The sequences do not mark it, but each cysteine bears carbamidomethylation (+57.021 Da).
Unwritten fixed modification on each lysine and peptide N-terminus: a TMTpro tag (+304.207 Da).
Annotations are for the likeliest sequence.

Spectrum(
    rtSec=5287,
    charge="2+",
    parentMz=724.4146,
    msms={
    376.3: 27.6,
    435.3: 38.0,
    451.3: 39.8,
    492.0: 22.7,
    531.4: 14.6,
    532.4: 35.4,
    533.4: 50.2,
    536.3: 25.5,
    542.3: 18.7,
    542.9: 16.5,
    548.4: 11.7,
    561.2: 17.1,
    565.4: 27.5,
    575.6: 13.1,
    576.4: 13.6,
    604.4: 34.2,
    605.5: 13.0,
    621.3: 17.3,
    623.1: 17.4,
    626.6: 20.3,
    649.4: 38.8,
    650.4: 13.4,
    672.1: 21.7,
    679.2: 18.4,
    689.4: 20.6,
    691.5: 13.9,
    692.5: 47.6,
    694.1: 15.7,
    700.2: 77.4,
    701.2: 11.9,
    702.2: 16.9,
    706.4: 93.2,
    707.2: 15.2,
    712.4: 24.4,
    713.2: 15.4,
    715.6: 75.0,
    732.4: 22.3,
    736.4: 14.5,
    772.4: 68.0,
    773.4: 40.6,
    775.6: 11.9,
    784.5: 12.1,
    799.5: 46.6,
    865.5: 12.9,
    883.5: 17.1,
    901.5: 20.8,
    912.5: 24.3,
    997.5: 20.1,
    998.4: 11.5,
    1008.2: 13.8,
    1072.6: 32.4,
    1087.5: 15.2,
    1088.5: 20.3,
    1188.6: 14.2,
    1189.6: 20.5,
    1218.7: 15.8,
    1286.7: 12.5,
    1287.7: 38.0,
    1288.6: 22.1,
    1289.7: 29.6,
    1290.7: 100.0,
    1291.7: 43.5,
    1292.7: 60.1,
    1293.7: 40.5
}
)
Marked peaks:
mz,ion
451.3,y1
565.4,y2
712.4,y3
799.5,y4
912.5,y5
1072.6,y6
376.3,b1
536.3,b2
649.4,b3
736.4,b4
883.5,b5
997.5,b6
548.4,y2-17
865.5,b5-18
621.3,a3
715.6,prec-18^2
650.4,b3 iso1
998.4,b6 iso1
Rank 1: ACISFNK
Reliability: almost certain
Mods: only the fixed ones; Share of listed intensity explained: 27%; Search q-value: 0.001; Organism: Homo sapiens; Measured neutral mass: 1446.815 Da; Stretches of unproven order: none

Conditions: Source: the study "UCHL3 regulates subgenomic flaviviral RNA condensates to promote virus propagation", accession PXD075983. This sample is of Homo sapiens origin. Sample conditions: strain: HEK293; material: streptavidin pulldown of cell lysate; extract: biotinylated proteins (BASU proximity labelling, streptavidin enrichment); mixed conditions: ZIKV sfRNA-BoxB or control RNA motif, Zika virus or mock infection. The digestion used trypsin. Fragmentation: CID; instrument: Q Exactive HF. Fragments were measured at unit resolution, so match them within 0.5 m/z.